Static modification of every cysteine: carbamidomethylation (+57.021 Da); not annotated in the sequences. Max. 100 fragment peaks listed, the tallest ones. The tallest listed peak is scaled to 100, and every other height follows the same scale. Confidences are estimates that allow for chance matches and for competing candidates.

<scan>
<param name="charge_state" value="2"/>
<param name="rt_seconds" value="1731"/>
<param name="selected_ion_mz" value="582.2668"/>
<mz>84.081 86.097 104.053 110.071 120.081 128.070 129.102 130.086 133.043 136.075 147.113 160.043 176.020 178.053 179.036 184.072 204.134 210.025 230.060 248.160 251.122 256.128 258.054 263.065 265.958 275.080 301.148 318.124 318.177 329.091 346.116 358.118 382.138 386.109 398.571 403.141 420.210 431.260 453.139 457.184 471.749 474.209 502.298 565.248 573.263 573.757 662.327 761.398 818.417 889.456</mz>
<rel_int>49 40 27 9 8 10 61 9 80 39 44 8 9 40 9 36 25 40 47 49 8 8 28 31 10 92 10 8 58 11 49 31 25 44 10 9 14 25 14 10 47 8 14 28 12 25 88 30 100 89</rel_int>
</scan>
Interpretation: CNAGVCALNGK, very strong
Modifications: only the fixed ones; Chemical formula: C45H78N16O16S2; Calculated mass: 1162.5223 Da; Bond coverage: 9 of 10; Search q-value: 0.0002; Source protein: Influenza virus NS1A-binding protein (IVNS1ABP, Q9Y6Y0); Protein positions: 454-464; Organism: Homo sapiens; Precursor neutral mass: 1162.519 Da; Residues whose order the peaks leave open: C1-N2
Annotated peaks: 147.11 -> y(1) | 204.13 -> y(2) | 318.18 -> y(3) | 431.26 -> y(4) | 502.30 -> y(5) | 662.33 -> y(6) | 761.40 -> y(7) | 818.42 -> y(8) | 889.46 -> y(9) | 275.08 -> b(2) | 346.12 -> b(3) | 403.14 -> b(4) | 129.10 -> y(1)-H2O | 130.09 -> y(1)-NH3 | 301.15 -> y(3)-NH3 | 258.05 -> b(2)-NH3 | 329.09 -> b(3)-NH3 | 386.11 -> b(4)-NH3 | 133.04 -> a(1) | 318.12 -> a(3) | 573.26 -> prec-H2O 2+ | 573.76 -> prec-NH3 2+ | 84.08 -> imm K-NH3 | 86.10 -> imm L/I

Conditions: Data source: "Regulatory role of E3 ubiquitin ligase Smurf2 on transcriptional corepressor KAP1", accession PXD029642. Sampled organism(s): Homo sapiens. Peptides were produced with trypsin as the protease. For these measurements the instrument was Q Exactive and fragmentation was done by HCD.